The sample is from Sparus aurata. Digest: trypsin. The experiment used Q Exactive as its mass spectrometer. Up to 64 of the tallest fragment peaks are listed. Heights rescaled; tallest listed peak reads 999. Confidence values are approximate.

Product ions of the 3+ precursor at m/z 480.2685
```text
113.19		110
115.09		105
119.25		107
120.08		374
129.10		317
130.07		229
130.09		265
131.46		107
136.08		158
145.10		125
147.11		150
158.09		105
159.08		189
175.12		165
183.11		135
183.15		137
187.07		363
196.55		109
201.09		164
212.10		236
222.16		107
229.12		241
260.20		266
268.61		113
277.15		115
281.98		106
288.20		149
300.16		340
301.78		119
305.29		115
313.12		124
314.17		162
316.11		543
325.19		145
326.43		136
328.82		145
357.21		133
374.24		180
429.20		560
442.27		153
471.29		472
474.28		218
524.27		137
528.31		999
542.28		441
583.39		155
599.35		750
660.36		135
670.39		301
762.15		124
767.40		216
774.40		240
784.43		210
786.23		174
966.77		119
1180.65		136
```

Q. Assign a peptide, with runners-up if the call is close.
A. {"IDAELLNAAGPNLK": "very high, 99%"}

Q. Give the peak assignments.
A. 129.10 [y1-H2O]; 130.09 [y1-NH3]; 147.11 [y1]; 159.08 [int DA-CO]; 187.07 [int DA]; 201.09 [int AE]; 212.10 [int PN]; 229.12 [b2]; 260.20 [y2]; 300.16 [b3]; 314.17 [int AEL]; 316.11 [int DAE]; 325.19 [int PNL]; 357.21 [y3-NH3]; 374.24 [y3]; 429.20 [b4]; 471.29 [y4]; 524.27 [b5-H2O]; 528.31 [y5]; 542.28 [b5]; 599.35 [y6]; 670.39 [y7]; 767.40 [y8-NH3]; 784.43 [y8]

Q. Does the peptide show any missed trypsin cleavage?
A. Count: 0.

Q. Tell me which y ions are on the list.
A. y1, y2, y3, y4, y5, y6, y7 and y8.

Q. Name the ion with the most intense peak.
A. The ion y5 gives the peak at m/z 528.31; it corresponds to the last 5 residues (GPNLK), charge 1+.